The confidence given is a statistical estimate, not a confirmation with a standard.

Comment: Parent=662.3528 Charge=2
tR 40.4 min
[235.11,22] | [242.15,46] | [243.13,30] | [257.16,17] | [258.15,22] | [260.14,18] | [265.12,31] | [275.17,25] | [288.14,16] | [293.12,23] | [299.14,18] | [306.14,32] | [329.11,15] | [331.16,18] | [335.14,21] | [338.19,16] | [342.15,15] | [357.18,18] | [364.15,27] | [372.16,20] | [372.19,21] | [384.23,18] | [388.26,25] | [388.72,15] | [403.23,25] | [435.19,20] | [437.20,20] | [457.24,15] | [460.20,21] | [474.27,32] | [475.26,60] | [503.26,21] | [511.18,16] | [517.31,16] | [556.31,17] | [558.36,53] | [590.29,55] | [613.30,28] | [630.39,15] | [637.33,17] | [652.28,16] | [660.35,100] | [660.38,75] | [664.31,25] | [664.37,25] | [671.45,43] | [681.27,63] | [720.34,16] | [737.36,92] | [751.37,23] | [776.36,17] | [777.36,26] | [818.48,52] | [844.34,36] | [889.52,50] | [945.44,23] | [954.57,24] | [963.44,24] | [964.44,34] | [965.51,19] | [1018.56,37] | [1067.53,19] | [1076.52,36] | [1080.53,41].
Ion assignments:
257.16	y2-H2O
258.15	y2-NH3
275.17	y2
288.14	b3-H2O
306.14	b3
388.26	y3
435.19	b4
558.36	y5
671.45	y6
818.48	y7
889.52	y8
954.57	y9-CH4SO
1018.56	y9
Proposed sequence: AAYEAM(+15.99)LGLIQK, probability 0.99
Chemical formula: C59H98N14O18S
Calculated mass: 1322.6904 Da
Error: +0.5 ppm
Bond coverage: 7 of 11
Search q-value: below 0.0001

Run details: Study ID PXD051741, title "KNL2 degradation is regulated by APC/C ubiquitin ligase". Species: Arabidopsis thaliana. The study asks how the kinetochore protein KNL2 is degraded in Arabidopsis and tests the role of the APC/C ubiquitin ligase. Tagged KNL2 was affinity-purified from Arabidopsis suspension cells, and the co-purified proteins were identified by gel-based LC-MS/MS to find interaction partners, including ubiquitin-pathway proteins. Conditions of this sample: extract: IgG bead affinity purification, in-gel tryptic digest. The digestion used trypsin. The peptides were measured on maXis.